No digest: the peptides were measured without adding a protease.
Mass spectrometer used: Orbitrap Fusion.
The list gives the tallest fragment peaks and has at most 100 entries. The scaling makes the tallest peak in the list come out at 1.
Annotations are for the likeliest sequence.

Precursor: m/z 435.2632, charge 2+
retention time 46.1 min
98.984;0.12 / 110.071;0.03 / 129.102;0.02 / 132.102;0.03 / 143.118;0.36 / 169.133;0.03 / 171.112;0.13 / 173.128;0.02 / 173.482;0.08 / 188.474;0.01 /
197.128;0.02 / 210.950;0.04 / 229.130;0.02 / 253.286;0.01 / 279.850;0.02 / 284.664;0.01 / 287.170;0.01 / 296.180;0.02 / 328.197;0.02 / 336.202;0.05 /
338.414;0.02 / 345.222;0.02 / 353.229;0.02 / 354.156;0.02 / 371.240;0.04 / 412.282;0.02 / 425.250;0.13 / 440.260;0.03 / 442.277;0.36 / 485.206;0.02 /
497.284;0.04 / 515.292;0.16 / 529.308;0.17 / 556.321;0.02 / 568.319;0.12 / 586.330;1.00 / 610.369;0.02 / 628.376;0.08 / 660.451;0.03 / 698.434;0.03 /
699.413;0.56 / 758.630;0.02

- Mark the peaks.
  a2+ (143.118), int(PV-CO) (169.133), b2+ (171.112), int(PV) (197.128), y2-NH3+ (229.130), y6-H2O++ (284.664), y3-NH3+ (328.197), y3+ (345.222), int(PVR) (353.229), y4-NH3+ (425.250), int(SPVR) (440.260), y4+ (442.277), y5+ (529.308), y6-H2O+ (568.319), y6+ (586.330), y7+ (699.413)

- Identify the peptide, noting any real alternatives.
  1. GLLGSPVRA	confident, 99%

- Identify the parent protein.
  M-phase inducer phosphatase 2 (CDC25B, P30305), residues 38 to 46.

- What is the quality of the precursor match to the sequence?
  The calculated m/z equals 435.2638; accordingly, the error equals -1.4 ppm.

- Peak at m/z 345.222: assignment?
  Ion y3+ is the peak at m/z 345.222: the last 3 residues (VRA), charge 1+.

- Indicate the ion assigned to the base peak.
  You are looking at y6+ at m/z 586.330, which corresponds to the last 6 residues (GSPVRA), charge 1+.